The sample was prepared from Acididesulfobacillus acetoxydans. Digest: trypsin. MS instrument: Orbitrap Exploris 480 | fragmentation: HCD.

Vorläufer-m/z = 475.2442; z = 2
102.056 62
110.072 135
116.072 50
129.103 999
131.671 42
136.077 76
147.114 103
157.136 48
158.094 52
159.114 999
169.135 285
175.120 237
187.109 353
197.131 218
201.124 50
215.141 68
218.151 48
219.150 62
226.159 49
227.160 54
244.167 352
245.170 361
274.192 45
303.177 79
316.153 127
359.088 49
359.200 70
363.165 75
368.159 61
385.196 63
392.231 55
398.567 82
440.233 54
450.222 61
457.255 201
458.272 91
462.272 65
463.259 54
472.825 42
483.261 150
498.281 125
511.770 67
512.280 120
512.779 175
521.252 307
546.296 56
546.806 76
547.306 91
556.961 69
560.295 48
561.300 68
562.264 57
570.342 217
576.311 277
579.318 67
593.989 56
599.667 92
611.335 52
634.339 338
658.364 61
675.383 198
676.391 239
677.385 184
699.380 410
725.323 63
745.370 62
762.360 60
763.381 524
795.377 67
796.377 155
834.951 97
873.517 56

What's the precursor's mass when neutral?
(m/z − 1.00728) × 2 = 948.474 Da.

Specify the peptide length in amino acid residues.
Residue count: 8.

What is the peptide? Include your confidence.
{"SVEIAM(+15.99)QR": "very high, 99%"}

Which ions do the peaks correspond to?
102.056 is imm. E; 158.094 is y1-NH3; 159.114 is a2; 175.120 is y1; 187.109 is b2; 303.177 is y2; 316.153 is b3; 457.255 is y4-CH4SO; 521.252 is y4; 570.342 is y5-CH4SO; 634.339 is y5; 699.380 is y6-CH4SO; 745.370 is y6-H2O; 763.381 is y6

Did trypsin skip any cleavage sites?
None.

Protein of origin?
Aspartokinase (DEACI_2486, A0A8S0XXK4), residues 236 to 243.